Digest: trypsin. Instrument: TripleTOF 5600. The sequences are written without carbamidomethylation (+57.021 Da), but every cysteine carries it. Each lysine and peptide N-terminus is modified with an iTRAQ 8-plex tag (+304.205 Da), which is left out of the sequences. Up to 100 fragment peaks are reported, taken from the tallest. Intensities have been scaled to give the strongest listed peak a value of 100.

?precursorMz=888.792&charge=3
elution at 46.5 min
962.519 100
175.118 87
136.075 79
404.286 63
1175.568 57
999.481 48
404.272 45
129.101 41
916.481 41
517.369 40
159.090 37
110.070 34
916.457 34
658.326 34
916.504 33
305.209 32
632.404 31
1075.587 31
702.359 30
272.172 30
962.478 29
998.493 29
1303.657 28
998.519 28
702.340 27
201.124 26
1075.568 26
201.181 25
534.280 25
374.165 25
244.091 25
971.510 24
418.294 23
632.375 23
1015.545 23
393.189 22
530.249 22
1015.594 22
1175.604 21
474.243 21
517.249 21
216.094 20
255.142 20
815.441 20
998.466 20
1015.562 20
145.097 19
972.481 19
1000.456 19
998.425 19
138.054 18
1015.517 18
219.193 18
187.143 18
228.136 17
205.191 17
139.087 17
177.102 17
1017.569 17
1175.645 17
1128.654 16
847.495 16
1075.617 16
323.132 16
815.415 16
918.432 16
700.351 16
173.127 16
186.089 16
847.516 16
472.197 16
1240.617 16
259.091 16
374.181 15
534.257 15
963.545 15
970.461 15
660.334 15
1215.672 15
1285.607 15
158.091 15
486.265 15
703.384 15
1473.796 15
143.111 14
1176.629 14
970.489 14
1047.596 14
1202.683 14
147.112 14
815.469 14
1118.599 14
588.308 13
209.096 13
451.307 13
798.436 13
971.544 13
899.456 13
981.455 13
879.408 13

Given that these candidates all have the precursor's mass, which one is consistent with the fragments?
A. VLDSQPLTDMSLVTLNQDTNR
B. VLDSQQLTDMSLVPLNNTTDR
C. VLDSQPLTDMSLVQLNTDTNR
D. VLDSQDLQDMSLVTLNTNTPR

VLDSQDLQDMSLVTLNTNTPR, candidate D. b and y ions matched to peaks: 5 for A, 5 for B, 5 for C and 15 for D.

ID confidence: high, 99%
Peak labels:
mz,ion
158.09,y1-NH3
175.12,y1
255.14,y2-NH3
272.17,y2
404.29,b1
517.37,b2
588.31,y5
632.40,b3
702.36,y6
815.44,y7
847.50,b5
899.46,y8-NH3
916.48,y8
962.52,b6
998.52,y9-NH3
1015.55,y9
1075.59,b7
1128.65,y10
1215.67,y11